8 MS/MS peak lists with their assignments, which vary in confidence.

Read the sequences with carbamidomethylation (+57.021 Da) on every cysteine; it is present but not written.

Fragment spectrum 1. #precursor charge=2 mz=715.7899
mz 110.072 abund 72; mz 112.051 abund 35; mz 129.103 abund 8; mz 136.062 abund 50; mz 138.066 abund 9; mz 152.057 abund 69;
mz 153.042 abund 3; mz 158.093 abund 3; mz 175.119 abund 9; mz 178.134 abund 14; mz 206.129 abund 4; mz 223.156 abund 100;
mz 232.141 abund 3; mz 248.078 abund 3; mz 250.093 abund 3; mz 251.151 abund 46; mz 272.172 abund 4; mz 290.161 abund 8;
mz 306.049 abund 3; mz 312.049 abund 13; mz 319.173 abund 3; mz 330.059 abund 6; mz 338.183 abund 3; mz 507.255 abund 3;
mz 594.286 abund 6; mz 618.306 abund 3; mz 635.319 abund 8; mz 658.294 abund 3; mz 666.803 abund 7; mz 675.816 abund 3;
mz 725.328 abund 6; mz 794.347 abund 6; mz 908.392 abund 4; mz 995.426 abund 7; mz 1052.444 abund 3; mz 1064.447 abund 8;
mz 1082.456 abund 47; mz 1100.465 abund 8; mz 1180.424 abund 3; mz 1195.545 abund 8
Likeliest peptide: HISSNS[Phospho]MSSTSGR - fairly high; HISS[Phospho]NSMSSTSGR - very low
The fragments leave the site open.
Chemical formula: C51H88N19O25PS
Matched intensity: 56%
Annotated peaks, assuming the first: 223.156 a2, 110.072 imm. H, 1082.456 y11-H3PO4, 251.151 b2, 175.119 y1, 1195.545 y12-H3PO4, 995.426 y10-H3PO4, 666.803 prec-H3PO4^2, 725.328 y7, 794.347 y8-H3PO4, 594.286 y6, 908.392 y9-H3PO4, 507.255 y5, 158.093 y1-NH3, 338.183 b3, 1180.424 y11, 232.141 y2, 319.173 y3

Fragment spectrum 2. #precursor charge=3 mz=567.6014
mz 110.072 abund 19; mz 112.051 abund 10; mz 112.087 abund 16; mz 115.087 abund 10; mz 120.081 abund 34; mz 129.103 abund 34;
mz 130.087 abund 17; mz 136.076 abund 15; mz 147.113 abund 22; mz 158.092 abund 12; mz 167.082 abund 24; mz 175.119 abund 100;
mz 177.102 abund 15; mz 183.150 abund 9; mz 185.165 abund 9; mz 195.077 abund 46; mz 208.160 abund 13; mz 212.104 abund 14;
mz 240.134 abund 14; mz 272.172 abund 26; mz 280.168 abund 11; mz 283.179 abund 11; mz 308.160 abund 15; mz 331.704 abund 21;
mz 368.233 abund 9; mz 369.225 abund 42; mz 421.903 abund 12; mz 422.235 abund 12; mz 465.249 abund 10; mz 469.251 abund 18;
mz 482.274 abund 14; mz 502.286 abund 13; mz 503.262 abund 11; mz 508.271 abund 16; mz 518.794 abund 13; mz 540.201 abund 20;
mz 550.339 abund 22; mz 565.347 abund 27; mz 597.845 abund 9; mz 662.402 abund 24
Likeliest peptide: AGLS[Phospho]PTKHS[Phospho]PPVPPR - medium; AGLS[Phospho]PT[Phospho]KHSPPVPPR - very low
The fragments leave the site open.
Annotated peaks, assuming the first: 175.119 y1, 369.225 y3, 565.347 y5, 272.172 y2, 662.402 y6, 331.704 y6^2, 110.072 imm. H, 112.087 imm. R-NH3, 158.092 y1-NH3, 283.179 y5^2, 597.845 y11-H3PO4^2

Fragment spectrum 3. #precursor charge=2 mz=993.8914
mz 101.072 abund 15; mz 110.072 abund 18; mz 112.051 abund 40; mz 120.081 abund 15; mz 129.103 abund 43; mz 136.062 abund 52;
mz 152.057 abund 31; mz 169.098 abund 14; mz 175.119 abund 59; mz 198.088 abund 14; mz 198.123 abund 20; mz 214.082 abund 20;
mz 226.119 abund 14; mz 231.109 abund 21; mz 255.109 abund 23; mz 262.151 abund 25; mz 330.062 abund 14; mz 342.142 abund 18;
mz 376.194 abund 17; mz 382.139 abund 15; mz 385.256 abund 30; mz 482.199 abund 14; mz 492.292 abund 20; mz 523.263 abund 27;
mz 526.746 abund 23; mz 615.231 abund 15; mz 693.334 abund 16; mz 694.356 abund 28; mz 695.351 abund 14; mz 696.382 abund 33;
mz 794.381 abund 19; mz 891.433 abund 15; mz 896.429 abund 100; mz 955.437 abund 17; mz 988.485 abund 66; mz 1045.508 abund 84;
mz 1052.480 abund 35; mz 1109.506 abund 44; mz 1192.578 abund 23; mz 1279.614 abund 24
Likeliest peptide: SGSQGM[Oxidation]S[Phospho]FGPPTSM[Oxidation]FNSR - low; SGS[Phospho]QGM[Oxidation]SFGPPTSM[Oxidation]FNSR - very low; S[Phospho]GSQGM[Oxidation]SFGPPTSM[Oxidation]FNSR - very low
The fragments leave the site open.
Annotated peaks, assuming the first: 1045.508 y10-CH4SO, 988.485 y9-CH4SO, 175.119 y1, 1109.506 y10, 1052.480 y9, 523.263 y4, 262.151 y2, 526.746 y9^2, 1192.578 y11-CH4SO, 214.082 b3-H2O, 794.381 y7-CH4SO, 342.142 b4-H2O, 955.437 y8, 376.194 y3, 693.334 y6-CH4SO, 891.433 y8-CH4SO, 101.072 imm. Q, 120.081 imm. F

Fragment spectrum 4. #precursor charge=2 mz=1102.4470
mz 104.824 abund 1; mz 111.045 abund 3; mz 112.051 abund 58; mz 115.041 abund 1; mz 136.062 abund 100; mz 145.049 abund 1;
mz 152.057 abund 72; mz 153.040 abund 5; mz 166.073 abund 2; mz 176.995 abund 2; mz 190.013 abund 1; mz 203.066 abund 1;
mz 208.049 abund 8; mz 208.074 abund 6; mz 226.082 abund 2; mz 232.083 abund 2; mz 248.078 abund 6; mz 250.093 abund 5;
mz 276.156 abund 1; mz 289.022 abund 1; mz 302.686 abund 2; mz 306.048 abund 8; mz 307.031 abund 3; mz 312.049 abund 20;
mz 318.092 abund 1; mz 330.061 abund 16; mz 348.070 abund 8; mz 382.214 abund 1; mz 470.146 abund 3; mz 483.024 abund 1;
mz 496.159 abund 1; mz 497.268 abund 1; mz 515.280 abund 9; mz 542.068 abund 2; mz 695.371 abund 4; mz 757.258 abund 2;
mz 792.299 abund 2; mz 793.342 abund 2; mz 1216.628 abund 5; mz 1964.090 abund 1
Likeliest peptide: SDDSTTNAPAAAAAS[Phospho]PT[Phospho]PAAEK - medium
Annotated peaks: 515.280 y5, 695.371 y7-H3PO4, 792.299 b8, 793.342 y7, 318.092 b3, 497.268 y5-H2O, 203.066 b2, 276.156 y2

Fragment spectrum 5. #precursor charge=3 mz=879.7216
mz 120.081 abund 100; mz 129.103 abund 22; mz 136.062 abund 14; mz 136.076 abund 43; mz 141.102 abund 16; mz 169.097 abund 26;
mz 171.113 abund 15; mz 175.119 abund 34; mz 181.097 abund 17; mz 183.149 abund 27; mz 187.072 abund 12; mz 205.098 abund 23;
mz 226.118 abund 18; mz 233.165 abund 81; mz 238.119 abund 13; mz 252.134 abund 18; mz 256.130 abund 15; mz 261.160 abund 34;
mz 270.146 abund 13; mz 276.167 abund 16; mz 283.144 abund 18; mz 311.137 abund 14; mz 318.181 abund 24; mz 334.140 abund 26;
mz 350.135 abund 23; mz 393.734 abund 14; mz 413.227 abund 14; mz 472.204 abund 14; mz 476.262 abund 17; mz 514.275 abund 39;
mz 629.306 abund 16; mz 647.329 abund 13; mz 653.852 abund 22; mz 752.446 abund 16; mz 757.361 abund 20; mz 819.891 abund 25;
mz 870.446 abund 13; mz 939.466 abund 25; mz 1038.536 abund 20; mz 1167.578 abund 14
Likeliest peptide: IFGEYFGSPASTDEVS[Phospho]LQDTHTR - high
Chemical formula: C112H166N29O43P
Matched intensity: 73%
Annotated peaks: 120.081 imm. F, 233.165 a2, 136.076 imm. Y, 514.275 y4, 175.119 y1, 261.160 b2, 169.097 int. PA, 334.140 int. FGE, 819.891 y15-H3PO4^2, 939.466 y8-H3PO4, 318.181 b3, 205.098 int. FG, 350.135 int. GEY, 757.361 b6, 1038.536 y9-H3PO4, 141.102 int. PA-CO, 629.306 y5, 276.167 y2, 256.130 int. SPA, 472.204 int. PASTD, 413.227 y3, 1167.578 y10-H3PO4, 238.119 int. SPA-H2O, 870.446 y7, 187.072 int. GE

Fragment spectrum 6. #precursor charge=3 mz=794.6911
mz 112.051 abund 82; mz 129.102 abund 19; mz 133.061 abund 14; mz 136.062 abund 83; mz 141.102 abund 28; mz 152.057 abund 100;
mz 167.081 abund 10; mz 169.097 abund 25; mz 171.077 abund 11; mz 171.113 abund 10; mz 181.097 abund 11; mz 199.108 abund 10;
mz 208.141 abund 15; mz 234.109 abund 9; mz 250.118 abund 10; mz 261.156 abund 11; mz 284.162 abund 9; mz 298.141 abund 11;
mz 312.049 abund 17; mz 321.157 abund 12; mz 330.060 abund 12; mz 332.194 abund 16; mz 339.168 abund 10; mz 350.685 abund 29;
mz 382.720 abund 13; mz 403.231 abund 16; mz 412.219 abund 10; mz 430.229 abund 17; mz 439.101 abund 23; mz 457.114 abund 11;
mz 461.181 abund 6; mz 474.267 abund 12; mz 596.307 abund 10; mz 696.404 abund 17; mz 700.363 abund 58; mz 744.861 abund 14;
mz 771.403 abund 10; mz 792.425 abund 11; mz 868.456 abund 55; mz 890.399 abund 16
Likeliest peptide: KAETPS[Phospho]PVST[Phospho]PASTPAPEAAAGGK - very low; KAETPS[Phospho]PVSTPAST[Phospho]PAPEAAAGGK - very low; KAETPS[Phospho]PVSTPAS[Phospho]TPAPEAAAGGK - very low; KAETPS[Phospho]PVS[Phospho]TPASTPAPEAAAGGK - very low
The fragments leave the site open.
Annotated peaks, assuming the first: 700.363 y8, 868.456 y10, 350.685 y8^2, 129.102 y1-H2O, 430.229 b4, 890.399 b8, 403.231 y5, 332.194 y4, 474.267 y6, 792.425 b8-H3PO4, 298.141 int. APE, 261.156 y3, 412.219 b4-H2O, 596.307 b6-H3PO4, 771.403 y9, 284.162 int. PVS, 461.181 int. PS[Phospho]PV

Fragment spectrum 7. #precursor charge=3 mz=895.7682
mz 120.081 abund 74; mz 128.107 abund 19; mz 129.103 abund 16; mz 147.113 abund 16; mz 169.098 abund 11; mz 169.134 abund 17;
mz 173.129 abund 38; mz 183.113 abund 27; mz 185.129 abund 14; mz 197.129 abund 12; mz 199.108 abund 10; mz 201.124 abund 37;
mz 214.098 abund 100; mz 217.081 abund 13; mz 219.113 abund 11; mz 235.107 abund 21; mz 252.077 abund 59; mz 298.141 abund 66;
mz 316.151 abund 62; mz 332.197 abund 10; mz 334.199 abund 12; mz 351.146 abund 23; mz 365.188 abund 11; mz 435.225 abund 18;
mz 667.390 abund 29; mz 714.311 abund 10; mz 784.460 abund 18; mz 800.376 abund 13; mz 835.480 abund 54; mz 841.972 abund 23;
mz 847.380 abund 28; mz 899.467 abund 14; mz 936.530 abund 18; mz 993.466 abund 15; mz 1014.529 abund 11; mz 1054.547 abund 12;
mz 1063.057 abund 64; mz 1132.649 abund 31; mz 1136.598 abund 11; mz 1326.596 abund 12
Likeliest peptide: VTDFPTEDDRPS[Phospho]LPVTPAPIQGPR - fairly high
Chemical formula: C115H182N31O41P
Matched intensity: 61%
Annotated peaks: 120.081 imm. F, 298.141 b3-H2O, 1063.057 y20-H3PO4^2, 316.151 b3, 835.480 y8, 173.129 a2, 201.124 b2, 1132.649 y11, 667.390 y6, 183.113 b2-H2O, 841.972 y16-H3PO4^2, 936.530 y9, 784.460 y15-H3PO4^2, 169.134 int. PV-CO, 217.081 int. TD, 334.199 y6^2, 197.129 int. PV, 1136.598 y21-H3PO4^2, 1014.529 y19-H3PO4^2, 169.098 int. PA, 199.108 int. PT, 714.311 int. PTEDDR

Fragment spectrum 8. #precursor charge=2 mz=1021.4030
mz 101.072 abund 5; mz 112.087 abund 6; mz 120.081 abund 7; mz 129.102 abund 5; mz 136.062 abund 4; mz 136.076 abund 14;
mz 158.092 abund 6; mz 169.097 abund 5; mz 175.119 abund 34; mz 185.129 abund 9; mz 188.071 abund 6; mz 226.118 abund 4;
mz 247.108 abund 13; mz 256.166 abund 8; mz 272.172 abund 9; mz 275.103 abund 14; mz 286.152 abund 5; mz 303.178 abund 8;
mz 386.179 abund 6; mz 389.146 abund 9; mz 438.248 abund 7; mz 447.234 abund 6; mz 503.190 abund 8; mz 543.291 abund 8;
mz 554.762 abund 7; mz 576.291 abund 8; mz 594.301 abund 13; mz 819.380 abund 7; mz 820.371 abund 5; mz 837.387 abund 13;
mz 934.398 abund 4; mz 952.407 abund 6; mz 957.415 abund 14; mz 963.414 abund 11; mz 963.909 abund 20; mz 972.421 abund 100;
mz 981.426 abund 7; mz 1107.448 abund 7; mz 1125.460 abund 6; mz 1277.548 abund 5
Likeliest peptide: [Acetyl]-S[Phospho]YNNFGERDNEFGSQR - high
Chemical formula: C82H117N26O34P
Matched intensity: 68%
Annotated peaks: 972.421 prec-H3PO4^2, 175.119 y1, 275.103 b2-H3PO4, 136.076 imm. Y, 837.387 y7, 594.301 y5, 389.146 b3-H3PO4, 303.178 y2, 576.291 y5-H2O, 503.190 b4-H3PO4, 1107.448 b9-H3PO4, 554.762 y9^2, 120.081 imm. F, 819.380 y7-H2O, 112.087 imm. R-NH3, 952.407 y8, 386.179 int. RDN, 158.092 y1-NH3, 447.234 y4, 101.072 imm. Q, 1277.548 y11-NH3, 286.152 y2-NH3, 934.398 y8-H2O

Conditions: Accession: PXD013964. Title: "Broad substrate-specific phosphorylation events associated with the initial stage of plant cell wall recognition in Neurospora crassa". The analysed material came from Neurospora crassa. The proteins had been digested by trypsin. Instrument for these spectra: Q Exactive.